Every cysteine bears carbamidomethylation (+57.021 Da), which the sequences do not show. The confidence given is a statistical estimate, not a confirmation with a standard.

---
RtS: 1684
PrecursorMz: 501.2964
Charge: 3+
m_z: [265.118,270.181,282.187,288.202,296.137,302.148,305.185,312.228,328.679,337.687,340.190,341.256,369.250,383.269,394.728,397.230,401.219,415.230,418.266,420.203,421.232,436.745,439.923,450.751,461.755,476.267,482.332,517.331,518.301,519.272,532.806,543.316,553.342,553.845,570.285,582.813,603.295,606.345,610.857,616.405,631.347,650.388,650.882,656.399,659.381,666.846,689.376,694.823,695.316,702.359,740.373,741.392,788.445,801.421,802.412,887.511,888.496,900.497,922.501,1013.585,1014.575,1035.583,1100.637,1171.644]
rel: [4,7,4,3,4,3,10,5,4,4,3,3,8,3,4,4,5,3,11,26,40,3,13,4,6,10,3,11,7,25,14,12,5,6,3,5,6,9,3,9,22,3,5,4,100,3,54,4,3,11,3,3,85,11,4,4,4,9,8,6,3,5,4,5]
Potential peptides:
  ALPDRFSVVVLSAK (0.99)
Modified residues: none | Precursor mass error: +0.6 ppm | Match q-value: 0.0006 | Species: Myxococcus xanthus | Precursor neutral mass: 1500.867 Da
Annotation:
mz,ion
282.187,b3
305.185,y3
418.266,y4
439.923,y12^3
517.331,y5
553.342,y10^2
553.845,y10^2 iso1
603.295,int PDRFS
610.857,y11^2
616.405,y6
650.388,y12-H2O^2
659.381,y12^2
702.359,int PDRFSV
Probably co-isolated: LVVGLVGMGR, charge 2, m/z 500.80; its peaks: b3 312.228, b4 369.250, y4 420.203, b5 482.332, y5 519.272, y7 689.376, y8 788.445, y9 887.511

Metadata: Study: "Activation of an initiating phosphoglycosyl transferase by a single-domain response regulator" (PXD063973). Origin (species): Myxococcus xanthus DK 1622. Sample conditions: strain: DK1622 background; material: cells. Peptides were produced with trypsin as the protease. Instrument = Orbitrap Exploris 480; fragmentation = HCD.